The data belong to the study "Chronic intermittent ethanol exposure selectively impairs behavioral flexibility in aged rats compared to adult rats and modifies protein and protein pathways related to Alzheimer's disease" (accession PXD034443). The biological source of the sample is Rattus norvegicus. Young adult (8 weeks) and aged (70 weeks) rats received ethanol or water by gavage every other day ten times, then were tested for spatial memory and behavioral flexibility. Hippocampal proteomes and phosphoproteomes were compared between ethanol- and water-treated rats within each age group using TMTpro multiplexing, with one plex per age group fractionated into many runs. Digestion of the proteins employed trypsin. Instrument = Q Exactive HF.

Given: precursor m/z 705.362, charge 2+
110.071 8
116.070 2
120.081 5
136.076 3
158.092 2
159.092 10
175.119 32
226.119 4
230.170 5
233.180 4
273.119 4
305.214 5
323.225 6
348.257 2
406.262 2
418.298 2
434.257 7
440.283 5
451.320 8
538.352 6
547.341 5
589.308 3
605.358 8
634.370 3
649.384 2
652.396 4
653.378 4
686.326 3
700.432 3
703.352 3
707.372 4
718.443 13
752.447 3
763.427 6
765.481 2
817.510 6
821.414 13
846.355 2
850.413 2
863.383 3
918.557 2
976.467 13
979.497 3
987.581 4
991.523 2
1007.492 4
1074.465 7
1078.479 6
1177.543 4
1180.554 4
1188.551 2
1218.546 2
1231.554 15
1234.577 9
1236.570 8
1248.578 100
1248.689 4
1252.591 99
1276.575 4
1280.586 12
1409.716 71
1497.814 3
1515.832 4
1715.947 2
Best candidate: [+304.2071]-ELC[+57.0215]NWLDR
Estimated confidence: 99%
Also possible: n/a
Bonds covered: 6 of 7
Neutral mass: 1408.709 Da
Order not shown by the fragments: L6-D7
Matched peaks: y1 175.119 | y4 589.308 | y5 703.352 | y6 863.383 | y7 976.467 | b1 434.257 | b2 547.341 | b3 707.372 | b4 821.414 | b5 1007.492 | y1-NH3 158.092 | y2-NH3 273.119 | y5-NH3 686.326 | y6-NH3 846.355 | a1 406.262 | a5 979.497 | precursor 1409.716 | imm. W 159.092 | whole tag 305.214